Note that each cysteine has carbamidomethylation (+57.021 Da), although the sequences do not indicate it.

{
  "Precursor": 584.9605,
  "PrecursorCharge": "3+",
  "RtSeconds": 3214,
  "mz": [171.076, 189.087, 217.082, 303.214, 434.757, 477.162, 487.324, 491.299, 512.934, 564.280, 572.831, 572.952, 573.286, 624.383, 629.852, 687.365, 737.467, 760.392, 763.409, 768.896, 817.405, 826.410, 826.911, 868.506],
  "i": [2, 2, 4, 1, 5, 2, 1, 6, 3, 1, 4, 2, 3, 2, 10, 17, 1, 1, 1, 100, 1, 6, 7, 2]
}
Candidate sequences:
#1 TDYDNYIMIHLINK	firm
Mods: none | Formula: C79H121N19O24S | Precursor error: +2.5 ppm | Bond coverage: 10 of 13 | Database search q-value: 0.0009 | Precursor neutral mass: 1751.860 Da
Labelled peaks: [(768.896, "y12++"), (687.365, "y11++"), (629.852, "y10++"), (826.911, "y13++ isotope"), (826.410, "y13++"), (491.299, "y8++"), (434.757, "y7++"), (217.082, "b2"), (572.831, "y9++"), (512.934, "y12+++"), (624.383, "y5"), (868.506, "y7"), (477.162, "b4-H2O"), (189.087, "a2"), (487.324, "y4"), (817.405, "y13-H2O++"), (737.467, "y6")]

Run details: Material from Mus musculus was analysed. Experimental condition: genotype: humanized sickle cell disease (Townes); material: urinary exosomes. Cleavage enzyme: trypsin. Instrument and fragmentation method: LTQ Orbitrap, CID.